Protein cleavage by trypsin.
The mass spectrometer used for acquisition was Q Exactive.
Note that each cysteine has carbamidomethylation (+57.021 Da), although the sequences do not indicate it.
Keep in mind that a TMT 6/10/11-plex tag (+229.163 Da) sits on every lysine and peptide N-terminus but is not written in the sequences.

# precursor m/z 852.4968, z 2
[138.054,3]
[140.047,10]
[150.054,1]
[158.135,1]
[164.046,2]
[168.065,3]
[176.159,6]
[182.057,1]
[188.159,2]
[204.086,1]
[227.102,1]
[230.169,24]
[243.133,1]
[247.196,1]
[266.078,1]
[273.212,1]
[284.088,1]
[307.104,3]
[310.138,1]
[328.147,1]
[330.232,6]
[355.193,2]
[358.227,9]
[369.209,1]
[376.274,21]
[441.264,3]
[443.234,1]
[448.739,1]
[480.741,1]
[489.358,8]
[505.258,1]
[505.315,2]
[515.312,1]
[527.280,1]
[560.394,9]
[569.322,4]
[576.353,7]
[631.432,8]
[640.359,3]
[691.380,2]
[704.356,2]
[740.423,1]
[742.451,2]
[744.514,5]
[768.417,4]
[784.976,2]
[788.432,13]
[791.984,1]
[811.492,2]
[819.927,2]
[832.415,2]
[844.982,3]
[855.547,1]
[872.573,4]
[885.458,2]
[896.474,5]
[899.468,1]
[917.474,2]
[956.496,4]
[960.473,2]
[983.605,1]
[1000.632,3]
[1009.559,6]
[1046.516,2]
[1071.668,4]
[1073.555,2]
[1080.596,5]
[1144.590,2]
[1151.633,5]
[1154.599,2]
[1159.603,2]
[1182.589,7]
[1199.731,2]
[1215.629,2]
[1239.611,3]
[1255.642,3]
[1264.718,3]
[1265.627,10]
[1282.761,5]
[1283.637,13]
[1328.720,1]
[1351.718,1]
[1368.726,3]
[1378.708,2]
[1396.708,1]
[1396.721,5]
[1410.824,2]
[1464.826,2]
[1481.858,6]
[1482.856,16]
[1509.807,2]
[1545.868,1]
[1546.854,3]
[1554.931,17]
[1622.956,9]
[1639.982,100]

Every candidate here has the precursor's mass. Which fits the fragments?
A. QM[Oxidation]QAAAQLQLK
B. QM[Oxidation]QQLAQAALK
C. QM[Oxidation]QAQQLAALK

Answer: C
Matched b and y ions: 10 for A, 12 for B and 18 for C.

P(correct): 99%
Labelled peaks: tag ion (230.169), y1 (376.274), y3 (560.394), b1 (358.227), y4 (631.432), y2 (489.358), b7-CH4SO (1009.559), a1 (330.232), b8-CH4SO (1080.596), b9-CH4SO (1151.633), b6-CH4SO (896.474), y10-CH4SO (1282.761), y5 (744.514), b5-CH4SO (768.417), y8 (1071.668), b3-CH4SO (569.322), y6 (872.573), b10-CH4SO (1264.718), b4-CH4SO (640.359), y7 (1000.632), b2-CH4SO (441.264), b4 (704.356), b6 (960.473), y9 (1199.731), b9 (1215.629), b5 (832.415), b7 (1073.555), b8 (1144.590), b2 (505.258), y7-NH3 (983.605), y6-NH3 (855.547), b10 (1328.720)